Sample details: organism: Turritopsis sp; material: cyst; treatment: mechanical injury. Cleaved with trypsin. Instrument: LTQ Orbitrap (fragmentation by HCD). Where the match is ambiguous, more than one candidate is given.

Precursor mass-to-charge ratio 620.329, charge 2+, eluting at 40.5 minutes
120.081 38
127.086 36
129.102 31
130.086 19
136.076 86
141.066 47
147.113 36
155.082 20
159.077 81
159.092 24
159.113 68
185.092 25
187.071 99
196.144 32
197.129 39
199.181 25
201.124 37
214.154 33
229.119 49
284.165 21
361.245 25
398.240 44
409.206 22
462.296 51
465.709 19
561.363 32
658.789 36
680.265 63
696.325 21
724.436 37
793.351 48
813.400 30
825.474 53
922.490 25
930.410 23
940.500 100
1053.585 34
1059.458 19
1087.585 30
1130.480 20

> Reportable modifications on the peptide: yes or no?
No, there is none to report.

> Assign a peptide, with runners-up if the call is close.
GEIDTYVTTLK, high

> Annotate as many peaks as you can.
147.113 -> y1, 361.245 -> y3, 462.296 -> y4, 561.363 -> y5, 724.436 -> y6, 825.474 -> y7, 940.500 -> y8, 1053.585 -> y9, 187.071 -> b2, 129.102 -> y1-H2O, 130.086 -> y1-NH3, 922.490 -> y8-H2O, 159.077 -> a2, 201.124 -> internal VT, 229.119 -> internal ID, 136.076 -> imm(Y)